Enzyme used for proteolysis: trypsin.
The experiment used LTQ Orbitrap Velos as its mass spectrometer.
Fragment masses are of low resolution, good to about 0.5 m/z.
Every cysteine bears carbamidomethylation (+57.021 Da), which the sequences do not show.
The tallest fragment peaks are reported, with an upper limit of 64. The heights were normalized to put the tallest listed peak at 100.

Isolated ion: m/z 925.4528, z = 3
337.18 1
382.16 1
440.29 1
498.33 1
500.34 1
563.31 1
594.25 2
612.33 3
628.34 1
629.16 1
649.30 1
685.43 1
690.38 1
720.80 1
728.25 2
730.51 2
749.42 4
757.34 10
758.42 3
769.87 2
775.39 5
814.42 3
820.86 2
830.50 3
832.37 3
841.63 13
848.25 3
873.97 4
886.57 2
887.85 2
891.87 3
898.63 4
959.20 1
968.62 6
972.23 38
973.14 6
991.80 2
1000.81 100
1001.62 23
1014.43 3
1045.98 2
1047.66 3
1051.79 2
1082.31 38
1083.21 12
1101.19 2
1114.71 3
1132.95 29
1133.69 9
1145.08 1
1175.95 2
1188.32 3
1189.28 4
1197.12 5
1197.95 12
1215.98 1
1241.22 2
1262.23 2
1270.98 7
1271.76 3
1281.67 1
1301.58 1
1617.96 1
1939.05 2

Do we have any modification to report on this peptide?
Yes, as follows: oxidation on M15.

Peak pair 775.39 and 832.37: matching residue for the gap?
They sit 56.98 apart, and that matches glycine (G) (residue mass 57.02).

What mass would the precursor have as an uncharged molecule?
With 1.00728 as the proton mass, (m/z − 1.00728) × 3 = 2773.337 Da.

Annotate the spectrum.
886.57 -> y7 | 1114.71 -> y9 +ID | 830.50 -> y14^2 | 873.97 -> y15^2 +S | 972.23 -> y17^2 +PV | 1000.81 -> y18^2 +G | 1082.31 -> y19^2 +Y | 1132.95 -> y20^2 +T | 1197.12 -> y21^2 +E | 1270.98 -> y22^2 +F | 612.33 -> b5 | 775.39 -> b6 +Y | 832.37 -> b7 +G | 991.80 -> y18-H2O^2 | 1188.32 -> y21-H2O^2 | 841.63 -> y22-H2O^3 | 814.42 -> b7-H2O | 1101.19 -> b20-H2O^2 | 757.34 -> b6-H2O or b14^2

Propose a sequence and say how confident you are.
AYFETYGPVSDAVIM(ox)IDQTTQRPR [near certain]

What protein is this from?
Putative RNA-binding protein (RBGD2, O22791), residues 128 to 151 (shared; other genes: 1).

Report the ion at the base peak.
What appears at m/z 1000.81 is y18^2, namely the last 18 residues (GPVSDAVIMIDQTTQRPR), charge 2+.

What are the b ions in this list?
b5, b6 and b7.

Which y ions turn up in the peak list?
y7, y9, y14, y15, y17, y18, y19, y20, y21 and y22.